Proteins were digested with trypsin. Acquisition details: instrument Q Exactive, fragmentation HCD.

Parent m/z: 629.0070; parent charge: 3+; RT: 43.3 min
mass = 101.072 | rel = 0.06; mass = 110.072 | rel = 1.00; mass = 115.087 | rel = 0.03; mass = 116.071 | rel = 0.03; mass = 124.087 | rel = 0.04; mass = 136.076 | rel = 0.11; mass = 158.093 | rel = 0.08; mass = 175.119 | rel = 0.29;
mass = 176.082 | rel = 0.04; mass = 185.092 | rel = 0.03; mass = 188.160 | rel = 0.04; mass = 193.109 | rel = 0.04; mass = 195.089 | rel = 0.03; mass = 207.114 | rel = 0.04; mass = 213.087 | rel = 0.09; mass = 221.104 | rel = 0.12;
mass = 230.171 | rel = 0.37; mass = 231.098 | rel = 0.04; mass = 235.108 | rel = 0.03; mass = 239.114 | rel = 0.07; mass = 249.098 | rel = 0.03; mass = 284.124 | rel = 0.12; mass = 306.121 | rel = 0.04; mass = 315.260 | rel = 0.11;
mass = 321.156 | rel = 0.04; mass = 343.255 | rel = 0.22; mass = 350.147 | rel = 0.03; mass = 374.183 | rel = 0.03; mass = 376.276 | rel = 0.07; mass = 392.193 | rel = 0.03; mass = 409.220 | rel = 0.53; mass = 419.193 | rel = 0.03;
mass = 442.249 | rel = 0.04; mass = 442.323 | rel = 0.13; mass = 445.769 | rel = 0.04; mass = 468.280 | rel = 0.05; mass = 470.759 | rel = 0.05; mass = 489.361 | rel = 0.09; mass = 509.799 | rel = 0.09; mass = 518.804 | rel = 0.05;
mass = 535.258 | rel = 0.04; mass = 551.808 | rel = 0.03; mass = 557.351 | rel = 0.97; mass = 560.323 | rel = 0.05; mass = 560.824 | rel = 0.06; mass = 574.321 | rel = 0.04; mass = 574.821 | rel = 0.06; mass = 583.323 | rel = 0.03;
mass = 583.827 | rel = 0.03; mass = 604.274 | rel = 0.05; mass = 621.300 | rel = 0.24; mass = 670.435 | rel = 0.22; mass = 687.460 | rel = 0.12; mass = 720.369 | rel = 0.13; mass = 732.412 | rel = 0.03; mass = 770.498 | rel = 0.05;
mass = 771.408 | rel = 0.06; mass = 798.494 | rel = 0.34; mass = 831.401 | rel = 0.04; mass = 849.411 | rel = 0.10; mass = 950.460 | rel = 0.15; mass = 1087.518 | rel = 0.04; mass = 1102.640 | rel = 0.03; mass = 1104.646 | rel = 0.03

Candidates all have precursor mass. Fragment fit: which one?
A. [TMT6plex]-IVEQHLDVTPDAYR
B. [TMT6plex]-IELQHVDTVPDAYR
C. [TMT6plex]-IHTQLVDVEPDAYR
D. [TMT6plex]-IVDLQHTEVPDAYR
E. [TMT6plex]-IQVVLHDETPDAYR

It is D, [TMT6plex]-IVDLQHTEVPDAYR. Ion matches (b and y): 5 for A, 6 for B, 6 for C, 15 for D and 4 for E.

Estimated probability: 0.99
Fragment annotation: 101.072 [immonium Q], 110.072 [immonium H], 136.076 [immonium Y], 158.093 [y1-NH3], 175.119 [y1], 185.092 [internal-PD-CO], 207.114 [internal-AY-CO], 213.087 [internal-PD], 221.104 [internal-HT-H2O], 230.171 [cleaved tag], 231.098 [internal-TE], 235.108 [internal-AY], 239.114 [internal-HT], 284.124 [internal-PDA], 315.260 [a1], 321.156 [y2-NH3], 343.255 [b1], 392.193 [y3-NH3], 409.220 [y3], 442.323 [b2], 468.280 [b6(2+)], 509.799 [b7-H2O(2+)], 518.804 [b7(2+)], 535.258 [y9-H2O(2+)], 557.351 [b3], 574.321 [b8-H2O(2+)], 583.323 [b8(2+)], 583.827 [b8(2+) isotope], 604.274 [y5-NH3], 621.300 [y5], 670.435 [b4], 720.369 [y6], 770.498 [a5], 798.494 [b5], 831.401 [y7-H2O], 849.411 [y7], 950.460 [y8], 1087.518 [y9]